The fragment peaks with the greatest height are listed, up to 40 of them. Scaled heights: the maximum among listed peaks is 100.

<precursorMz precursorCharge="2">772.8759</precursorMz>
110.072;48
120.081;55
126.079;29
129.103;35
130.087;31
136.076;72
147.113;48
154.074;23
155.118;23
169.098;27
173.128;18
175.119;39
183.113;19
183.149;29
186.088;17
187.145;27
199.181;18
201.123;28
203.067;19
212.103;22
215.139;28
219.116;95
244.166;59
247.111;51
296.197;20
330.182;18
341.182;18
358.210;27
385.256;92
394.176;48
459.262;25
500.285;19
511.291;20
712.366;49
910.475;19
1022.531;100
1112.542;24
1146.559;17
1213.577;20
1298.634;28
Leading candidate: M(ox)VFEPNVPDDPLR (secure)
Modified residues: oxidation on M1
Precursor mass error: +2.0 ppm
Share of listed intensity explained: 45%
Backbone bonds with an ion: 7 of 12
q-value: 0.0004
Source protein: CRAL-TRIO domain-containing protein (unc-73, O61528)
Neutral mass: 1543.737 Da
Assigned peaks:
110.072;48 = unknown
120.081;55 = Imm-F
126.079;29 = unknown
129.103;35 = unknown
130.087;31 = unknown
136.076;72 = unknown
147.113;48 = unknown
154.074;23 = unknown
155.118;23 = unknown
169.098;27 = unknown
173.128;18 = unknown
175.119;39 = y_1
183.113;19 = b_2-CH4SO
183.149;29 = unknown
186.088;17 = unknown
187.145;27 = unknown
199.181;18 = unknown
201.123;28 = unknown
203.067;19 = unknown
212.103;22 = internal-PN
215.139;28 = unknown
219.116;95 = a_2
244.166;59 = unknown
247.111;51 = b_2
296.197;20 = unknown
330.182;18 = b_3-CH4SO
341.182;18 = unknown
358.210;27 = unknown
385.256;92 = y_3
394.176;48 = b_3
459.262;25 = unknown
500.285;19 = y_4
511.291;20 = unknown
712.366;49 = y_6
910.475;19 = unknown
1022.531;100 = y_9
1112.542;24 = unknown
1146.559;17 = unknown
1213.577;20 = unknown
1298.634;28 = y_11

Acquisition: Species listed for the study: Caenorhabditis elegans and Homo sapiens. The protein sample was treated with trypsin for digestion. Instrument: Q Exactive HF (fragmentation by HCD).